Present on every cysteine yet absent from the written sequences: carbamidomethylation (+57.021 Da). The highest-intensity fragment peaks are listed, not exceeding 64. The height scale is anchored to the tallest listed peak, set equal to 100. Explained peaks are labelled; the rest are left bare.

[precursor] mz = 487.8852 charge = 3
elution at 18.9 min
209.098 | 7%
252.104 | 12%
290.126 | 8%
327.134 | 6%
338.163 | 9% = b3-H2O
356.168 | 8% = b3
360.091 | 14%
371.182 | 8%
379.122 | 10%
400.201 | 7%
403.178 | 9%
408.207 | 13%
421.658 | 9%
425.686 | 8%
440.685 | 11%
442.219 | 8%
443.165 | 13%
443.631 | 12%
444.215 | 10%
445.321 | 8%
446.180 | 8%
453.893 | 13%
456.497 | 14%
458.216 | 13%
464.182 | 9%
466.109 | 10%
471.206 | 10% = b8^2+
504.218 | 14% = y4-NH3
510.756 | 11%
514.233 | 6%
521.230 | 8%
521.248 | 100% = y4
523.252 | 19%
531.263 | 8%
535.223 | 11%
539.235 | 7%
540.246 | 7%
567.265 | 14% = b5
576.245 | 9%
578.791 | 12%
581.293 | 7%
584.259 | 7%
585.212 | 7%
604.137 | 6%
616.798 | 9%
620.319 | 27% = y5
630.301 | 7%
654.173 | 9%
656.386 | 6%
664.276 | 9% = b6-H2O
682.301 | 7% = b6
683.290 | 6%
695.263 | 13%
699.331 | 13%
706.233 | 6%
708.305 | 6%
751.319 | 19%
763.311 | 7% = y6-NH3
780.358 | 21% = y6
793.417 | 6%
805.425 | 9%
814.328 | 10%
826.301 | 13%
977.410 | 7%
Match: FAHNPDCVNTMR (strong, 90%)
Modifications: only the fixed ones
Calculated mass: 1460.6289 Da
Precursor error: +3.3 ppm
Share of listed intensity explained: 31%
Source protein: Acyltransferase 3 domain-containing protein (Fjoh_1350, A5FK91)
Location: 247-258

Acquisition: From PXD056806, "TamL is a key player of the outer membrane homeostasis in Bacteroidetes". The biological material was derived from Flavobacterium johnsoniae. Experimental condition: medium: CYE medium. Proteins were subjected to digestion with trypsin. Note that the instrument was timsTOF Pro.